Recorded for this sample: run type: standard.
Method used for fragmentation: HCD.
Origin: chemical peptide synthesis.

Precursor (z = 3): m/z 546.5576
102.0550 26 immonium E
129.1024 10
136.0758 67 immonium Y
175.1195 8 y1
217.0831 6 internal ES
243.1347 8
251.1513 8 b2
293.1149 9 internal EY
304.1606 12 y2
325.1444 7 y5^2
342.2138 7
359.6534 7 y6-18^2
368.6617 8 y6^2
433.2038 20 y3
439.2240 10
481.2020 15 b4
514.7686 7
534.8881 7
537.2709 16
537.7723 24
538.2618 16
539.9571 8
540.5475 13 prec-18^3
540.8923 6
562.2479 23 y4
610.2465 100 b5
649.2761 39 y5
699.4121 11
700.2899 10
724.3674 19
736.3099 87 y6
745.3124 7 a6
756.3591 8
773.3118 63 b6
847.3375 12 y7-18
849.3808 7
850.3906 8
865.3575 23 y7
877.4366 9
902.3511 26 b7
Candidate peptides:
1. HLDDEYESSEEER, near certain
PTMs: none
Molecular formula: C66H96N18O31
Monoisotopic mass: 1636.6489 Da
Precursor error: +1.3 ppm
Bonds covered: 10 of 12
Neutral mass: 1636.651 Da
Stretches of unproven order: H1-L2